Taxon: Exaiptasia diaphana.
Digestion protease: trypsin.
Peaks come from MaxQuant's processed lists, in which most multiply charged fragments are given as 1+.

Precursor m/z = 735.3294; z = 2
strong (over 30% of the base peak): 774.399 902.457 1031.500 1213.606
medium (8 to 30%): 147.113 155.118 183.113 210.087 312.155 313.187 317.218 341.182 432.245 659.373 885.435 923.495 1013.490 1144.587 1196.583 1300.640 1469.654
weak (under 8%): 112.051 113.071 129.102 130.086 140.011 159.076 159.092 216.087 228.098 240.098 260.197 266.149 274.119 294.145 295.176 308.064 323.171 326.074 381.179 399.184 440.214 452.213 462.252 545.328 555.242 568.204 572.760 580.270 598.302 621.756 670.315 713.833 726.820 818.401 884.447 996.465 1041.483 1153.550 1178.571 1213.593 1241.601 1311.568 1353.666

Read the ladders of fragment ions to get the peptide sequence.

Precursor record: m/z 735.3294 | charge 2+ | neutral mass 1468.644 Da.

The y series is read from the C-terminus and starts from water plus a proton (19.018):
y1 147.113: +128.095 = K
y2 260.197: +113.084 = L/I
y3 317.218: +57.021 = G
y4 432.245: +115.027 = D
y5 545.328: +113.083 = L/I
y6 659.373: +114.045 = N
y7 774.399: +115.026 = D
y8 902.457: +128.058 = Q
y9 1031.500: +129.043 = E
y10 1144.587: +113.087 = L/I
From the end of the y ladder to the whole peptide (MH+): 325.06 = an open gap

From the N-terminus, the b series, with one proton (1.007) as its origin:
b2 159.076: +158.069 = a gap that may be A + S, or G + T (this step gives no order)
b3 326.074: +166.998 = S(+79.97)
b5 568.204: +242.130 = a gap that may be E + L/I, or K + N (this step gives no order)

Sequence with mass gaps: <158.069>S[+79.9663]LEQDNLDGLK. Mass does not tell L from I, so L stands for either.

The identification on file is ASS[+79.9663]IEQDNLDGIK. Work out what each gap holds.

Gap 158.069 -> AS (158.069)
Peptide mass: 1468.645 Da (calculated).

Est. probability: 98%
Ions assigned: 129.102 y1-H2O; 130.086 y1-NH3; 147.113 y1; 159.076 b2; 228.098 b3-H3PO4; 260.197 y2; 308.064 b3-H2O; 317.218 y3; 326.074 b3; 341.182 b4-H3PO4; 432.245 y4; 545.328 y5; 568.204 b5; 659.373 y6; 726.820 precursor-NH3++; 774.399 y7; 884.447 y8-H2O; 885.435 y8-NH3; 902.457 y8; 1013.490 y9-H2O; 1031.500 y9; 1144.587 y10; 1213.606 y11-H3PO4; 1300.640 y12-H3PO4; 1469.654 precursor